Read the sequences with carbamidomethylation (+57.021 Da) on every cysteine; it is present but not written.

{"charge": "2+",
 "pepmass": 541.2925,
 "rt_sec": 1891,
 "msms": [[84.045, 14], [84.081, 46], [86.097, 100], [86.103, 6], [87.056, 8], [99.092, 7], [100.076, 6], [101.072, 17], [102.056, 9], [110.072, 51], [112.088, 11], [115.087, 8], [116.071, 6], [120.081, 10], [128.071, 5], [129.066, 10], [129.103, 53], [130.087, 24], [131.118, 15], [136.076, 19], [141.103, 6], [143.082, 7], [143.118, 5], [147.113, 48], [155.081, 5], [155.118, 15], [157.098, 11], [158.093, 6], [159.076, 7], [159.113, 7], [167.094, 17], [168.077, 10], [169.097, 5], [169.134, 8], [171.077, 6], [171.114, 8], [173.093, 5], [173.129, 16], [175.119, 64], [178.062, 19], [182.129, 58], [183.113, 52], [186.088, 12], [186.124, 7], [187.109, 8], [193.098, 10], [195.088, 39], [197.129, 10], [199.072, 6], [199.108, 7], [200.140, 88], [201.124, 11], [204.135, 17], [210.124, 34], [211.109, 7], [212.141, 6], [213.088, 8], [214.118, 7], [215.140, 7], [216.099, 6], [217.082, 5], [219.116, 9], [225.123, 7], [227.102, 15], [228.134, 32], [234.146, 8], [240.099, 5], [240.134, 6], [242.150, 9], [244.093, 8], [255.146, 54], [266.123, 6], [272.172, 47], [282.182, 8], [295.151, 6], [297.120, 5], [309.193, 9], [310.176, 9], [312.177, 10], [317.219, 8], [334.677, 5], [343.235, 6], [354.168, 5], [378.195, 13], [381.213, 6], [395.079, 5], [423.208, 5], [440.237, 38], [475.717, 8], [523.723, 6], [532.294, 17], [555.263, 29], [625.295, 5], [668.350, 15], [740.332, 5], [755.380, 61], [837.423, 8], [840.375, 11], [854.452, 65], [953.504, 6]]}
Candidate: QVVSIDQHR
Confidence in the match: 0.99
Elemental formula: C45H76N16O15
Calculated monoisotopic mass: 1080.5676 Da
Precursor mass error: +2.6 ppm
Explained intensity: 49%
Bonds covered: 7 of 8
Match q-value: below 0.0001
From protein: CABIT domain-containing protein (lin-24, Q17410)
Position in protein: 227-235
Species: Caenorhabditis elegans
Precursor neutral mass: 1080.570 Da
Stretches of unproven order: Q1-V2
Peak identities:
m/z 84.045: imm Q-NH3
m/z 86.097: imm L/I
m/z 101.072: a1
m/z 110.072: imm H
m/z 112.088: imm R-NH3
m/z 158.093: y1-NH3
m/z 159.113: internal VS-CO
m/z 169.097: internal VS-H2O
m/z 173.129: internal SI-CO
m/z 175.119: y1
m/z 183.113: internal SI-H2O
m/z 187.109: internal VS
m/z 200.140: a2
m/z 201.124: internal SI
m/z 210.124: b2-H2O
m/z 211.109: b2-NH3
m/z 216.099: internal DQ-CO
m/z 228.134: b2
m/z 244.093: internal DQ
m/z 266.123: internal QH
m/z 295.151: y2-NH3
m/z 309.193: b3-H2O
m/z 310.176: b3-NH3
m/z 312.177: y2
m/z 334.677: y5 2+
m/z 378.195: y6 2+
m/z 423.208: y3-NH3
m/z 440.237: y3
m/z 555.263: y4
m/z 668.350: y5
m/z 755.380: y6
m/z 837.423: y7-NH3
m/z 854.452: y7

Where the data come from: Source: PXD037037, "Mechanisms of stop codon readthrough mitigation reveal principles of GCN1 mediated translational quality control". Organisms in this study: Caenorhabditis elegans and Homo sapiens. The digesting enzyme was trypsin. The peptide ions were fragmented by HCD; the mass spectrometer was Q Exactive HF.